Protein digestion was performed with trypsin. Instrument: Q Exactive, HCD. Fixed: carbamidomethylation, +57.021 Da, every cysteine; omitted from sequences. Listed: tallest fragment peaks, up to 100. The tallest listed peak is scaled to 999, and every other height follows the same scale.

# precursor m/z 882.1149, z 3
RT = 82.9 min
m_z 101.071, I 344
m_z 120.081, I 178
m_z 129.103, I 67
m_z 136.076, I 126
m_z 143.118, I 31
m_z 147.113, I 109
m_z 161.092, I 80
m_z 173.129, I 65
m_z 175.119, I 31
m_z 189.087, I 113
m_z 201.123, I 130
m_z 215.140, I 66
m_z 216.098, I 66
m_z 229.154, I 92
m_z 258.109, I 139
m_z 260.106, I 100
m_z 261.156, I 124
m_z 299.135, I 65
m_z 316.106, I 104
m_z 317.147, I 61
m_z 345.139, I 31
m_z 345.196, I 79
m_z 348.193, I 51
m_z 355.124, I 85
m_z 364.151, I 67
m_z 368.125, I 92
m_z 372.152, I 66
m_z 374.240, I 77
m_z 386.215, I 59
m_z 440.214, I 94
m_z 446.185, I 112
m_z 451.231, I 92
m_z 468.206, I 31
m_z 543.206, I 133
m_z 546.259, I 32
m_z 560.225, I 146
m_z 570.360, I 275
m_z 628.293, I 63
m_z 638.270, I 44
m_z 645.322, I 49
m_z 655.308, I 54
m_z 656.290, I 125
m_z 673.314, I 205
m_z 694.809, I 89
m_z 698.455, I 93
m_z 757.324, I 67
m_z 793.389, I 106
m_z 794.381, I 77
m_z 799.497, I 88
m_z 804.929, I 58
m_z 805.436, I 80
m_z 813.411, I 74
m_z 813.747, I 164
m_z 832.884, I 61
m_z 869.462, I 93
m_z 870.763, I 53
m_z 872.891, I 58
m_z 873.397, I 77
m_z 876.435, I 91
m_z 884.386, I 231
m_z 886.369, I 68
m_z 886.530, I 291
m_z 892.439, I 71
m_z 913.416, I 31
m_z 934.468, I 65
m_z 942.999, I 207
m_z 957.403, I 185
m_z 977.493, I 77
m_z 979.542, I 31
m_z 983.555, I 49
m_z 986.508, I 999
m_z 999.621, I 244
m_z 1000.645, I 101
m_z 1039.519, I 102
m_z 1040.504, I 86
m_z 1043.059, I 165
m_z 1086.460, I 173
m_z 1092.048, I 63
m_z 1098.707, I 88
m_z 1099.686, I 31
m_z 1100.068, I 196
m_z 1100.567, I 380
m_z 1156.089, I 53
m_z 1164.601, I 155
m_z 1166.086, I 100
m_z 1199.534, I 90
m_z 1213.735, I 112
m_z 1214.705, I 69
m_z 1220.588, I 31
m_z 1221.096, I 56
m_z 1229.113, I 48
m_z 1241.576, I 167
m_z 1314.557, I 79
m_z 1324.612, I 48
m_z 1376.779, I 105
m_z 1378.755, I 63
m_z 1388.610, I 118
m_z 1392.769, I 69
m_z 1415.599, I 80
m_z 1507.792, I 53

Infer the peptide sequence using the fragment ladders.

Precursor neutral mass is 2643.323 Da (m/z 882.1149, charge state 3+).

y-ion ladder, read starting at the C-terminus, from H2O plus a proton (19.018):
y1 147.113: +128.095 = K
y2 261.156: +114.043 = N
y3 374.240: +113.084 = L/I
y5 570.360: +196.120 = a gap (could be P + V, in either order)
y6 698.455: +128.095 = K
y7 799.497: +101.042 = T
y8 886.530: +87.033 = S
y9 999.621: +113.091 = L/I
y10 1098.707: +99.086 = V
y11 1213.735: +115.028 = D
y12 1376.779: +163.044 = Y
Remaining mass between the last y ion and MH+: 1267.55 = residues not identified by this step

b series from the N-terminal end, starting value H+ (1.007):
b2 189.087: +188.080 = a gap (could be G + M, or S + T, in either order)
b3 317.147: +128.060 = Q
b4 446.185: +129.038 = E
b5 560.225: +114.040 = N
b6 673.314: +113.089 = L/I

From b 673.314, y 1376.779 and the neutral mass: 595.24 = residues not identified by this step

Reading, N- to C-terminus: [gap 188.080]QENL[gap 595.24]YDVLSTK[gap 196.120]LNK (unresolved stretches are given as masses). Each L may be isoleucine.

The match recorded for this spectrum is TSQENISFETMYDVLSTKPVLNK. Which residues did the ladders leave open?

Gap 188.080 -> TS (188.080)
Gap 595.24 -> SFETM (595.231)
Gap 196.120 -> PV (196.121)
Its calculated mass is 2643.310 Da, and the precursor gives 2643.323.

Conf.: 99%
Assigned peaks: 101.071 is immonium Q; 120.081 is immonium F; 129.103 is y1-H2O; 136.076 is immonium Y; 147.113 is y1; 161.092 is a2; 173.129 is int IS-CO; 189.087 is b2; 201.123 is int IS; 216.098 is int SQ; 258.109 is int QE; 261.156 is y2; 299.135 is b3-H2O; 317.147 is b3; 345.139 is int SQE; 348.193 is int ISF; 364.151 is int SFE; 372.152 is int QEN; 374.240 is y3; 446.185 is b4; 543.206 is b5-NH3; 560.225 is b5; 570.360 is y5; 645.322 is a6; 655.308 is b6-H2O; 656.290 is b6-NH3; 673.314 is b6; 698.455 is y6; 799.497 is y7; 804.929 is y14++; 805.436 is y14++ isotope; 869.462 is y15++; 876.435 is precursor-NH3+++; 886.530 is y8; 934.468 is y16-NH3++; 942.999 is y16++; 977.493 is y17-H2O++; 986.508 is y17++; 999.621 is y9; 1043.059 is y18++; 1098.707 is y10; 1100.068 is y19++; 1100.567 is y19++ isotope; 1156.089 is y20-NH3++; 1164.601 is y20++; 1213.735 is y11; 1376.779 is y12; 1507.792 is y13